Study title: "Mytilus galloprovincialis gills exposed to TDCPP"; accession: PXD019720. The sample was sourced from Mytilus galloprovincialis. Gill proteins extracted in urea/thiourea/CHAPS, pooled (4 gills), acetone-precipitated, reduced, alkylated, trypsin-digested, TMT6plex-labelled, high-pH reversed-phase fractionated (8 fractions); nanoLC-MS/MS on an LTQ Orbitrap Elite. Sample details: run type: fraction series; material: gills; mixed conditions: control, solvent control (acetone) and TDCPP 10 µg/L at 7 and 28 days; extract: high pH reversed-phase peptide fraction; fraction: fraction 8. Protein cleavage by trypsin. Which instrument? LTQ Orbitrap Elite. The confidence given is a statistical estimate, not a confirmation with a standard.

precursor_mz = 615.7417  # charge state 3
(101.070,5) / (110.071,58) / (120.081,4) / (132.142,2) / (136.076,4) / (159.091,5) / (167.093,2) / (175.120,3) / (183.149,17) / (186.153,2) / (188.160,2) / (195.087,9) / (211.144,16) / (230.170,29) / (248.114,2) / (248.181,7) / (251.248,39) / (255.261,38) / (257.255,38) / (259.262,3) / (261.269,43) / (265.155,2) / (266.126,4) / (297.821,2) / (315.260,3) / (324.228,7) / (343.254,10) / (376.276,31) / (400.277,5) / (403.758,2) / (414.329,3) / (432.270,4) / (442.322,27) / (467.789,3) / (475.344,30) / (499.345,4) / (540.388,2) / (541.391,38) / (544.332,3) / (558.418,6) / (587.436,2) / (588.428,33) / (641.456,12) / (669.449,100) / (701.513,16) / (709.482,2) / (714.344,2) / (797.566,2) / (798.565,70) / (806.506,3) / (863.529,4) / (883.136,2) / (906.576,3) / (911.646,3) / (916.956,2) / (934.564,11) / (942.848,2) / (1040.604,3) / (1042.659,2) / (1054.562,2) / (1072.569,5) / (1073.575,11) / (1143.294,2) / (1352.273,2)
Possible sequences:
* [TMT6plex]-LVVQHGAIPLLVK[TMT6plex] (prob. 50%)
* [TMT6plex]-LVVQHGAIPILVK[TMT6plex] (prob. 50%)
Mass alone cannot separate the I and L versions.
Neutral mass: 1844.203 Da
Interpreted peaks (first sequence):
(101.070,5) <immonium Q> / (110.071,58) <immonium H> / (120.081,4) <?> / (132.142,2) <?> / (136.076,4) <?> / (159.091,5) <?> / (167.093,2) <internal HG-CO> / (175.120,3) <?> / (183.149,17) <internal IP-CO> / (186.153,2) <?> / (188.160,2) <?> / (195.087,9) <internal HG> / (211.144,16) <internal IP> / (230.170,29) <whole tag> / (248.114,2) <?> / (248.181,7) <?> / (251.248,39) <?> / (255.261,38) <?> / (257.255,38) <?> / (259.262,3) <?> / (261.269,43) <?> / (265.155,2) <?> / (266.126,4) <internal QH> / (297.821,2) <?> / (315.260,3) <a1> / (324.228,7) <internal IPL> / (343.254,10) <b1> / (376.276,31) <y1> / (400.277,5) <?> / (403.758,2) <b5²⁺> / (414.329,3) <a2> / (432.270,4) <b6²⁺> / (442.322,27) <b2> / (467.789,3) <b7²⁺> / (475.344,30) <y2> / (499.345,4) <?> / (540.388,2) <?> / (541.391,38) <b3> / (544.332,3) <?> / (558.418,6) <?> / (587.436,2) <?> / (588.428,33) <y3> / (641.456,12) <a4> / (669.449,100) <b4> / (701.513,16) <y4> / (709.482,2) <?> / (714.344,2) <?> / (797.566,2) <?> / (798.565,70) <y5> / (806.506,3) <b5> / (863.529,4) <b6> / (883.136,2) <?> / (906.576,3) <a7> / (911.646,3) <y6> / (916.956,2) <?> / (934.564,11) <b7> / (942.848,2) <?> / (1040.604,3) <?> / (1042.659,2) <?> / (1054.562,2) <?> / (1072.569,5) <?> / (1073.575,11) <?> / (1143.294,2) <?> / (1352.273,2) <?>